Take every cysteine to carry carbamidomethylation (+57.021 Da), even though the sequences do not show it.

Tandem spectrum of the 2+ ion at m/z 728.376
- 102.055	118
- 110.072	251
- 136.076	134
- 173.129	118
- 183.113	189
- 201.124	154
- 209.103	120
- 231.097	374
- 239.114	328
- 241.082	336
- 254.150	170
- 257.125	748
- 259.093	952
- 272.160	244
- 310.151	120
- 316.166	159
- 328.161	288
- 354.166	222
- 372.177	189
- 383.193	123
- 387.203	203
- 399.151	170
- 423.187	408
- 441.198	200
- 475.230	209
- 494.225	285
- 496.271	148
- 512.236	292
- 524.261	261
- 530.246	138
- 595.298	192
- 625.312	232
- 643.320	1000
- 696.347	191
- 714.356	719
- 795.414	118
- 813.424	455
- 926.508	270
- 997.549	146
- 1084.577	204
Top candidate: EELSALVAPAFAHT
Chance of being right: 99%
Competing matches: none
Modifications: none
Calculated monoisotopic mass: 1454.7405 Da
Matched intensity: 71%
Backbone bonds with an ion: 8 of 13
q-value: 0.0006
Protein match: Multifunctional protein CAD (CAD, P27708)
Position in protein: 572-585
Termini: one end was not made by the enzyme
Order taken from the database: L6-V7, A8-A10, H13-T14
Interpreted peaks: y2 +HT (257.125) | y3 +A (328.161) | y4 +F (475.230) | y7 +APA (714.356) | y9 +LV (926.508) | y10 +A (997.549) | y11 +S (1084.577) | b2 +EE (259.093) | b3 +L (372.177) | b5 +SA (530.246) | y2-H2O (239.114) | y3-H2O (310.151) | y7-H2O (696.347) | b2-H2O (241.082) | b3-H2O (354.166) | b4-H2O (441.198) | b5-H2O (512.236) | a1 (102.055) | a2 (231.097) | internal-LS-CO (173.129) | internal-LS-H2O (183.113) | internal-LS (201.124) | internal-AH (209.103) | internal-LSA-H2O (254.150) | internal-LSA (272.160) | internal-PAF (316.166) | internal-APAF (387.203) | internal-PAFAH (524.261) | immonium H (110.072)

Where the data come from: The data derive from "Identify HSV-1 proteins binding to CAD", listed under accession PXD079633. The sample was prepared from Homo sapiens. The proteins had been digested by trypsin. The mass spectrometer used was Q Exactive, with HCD as the fragmentation method.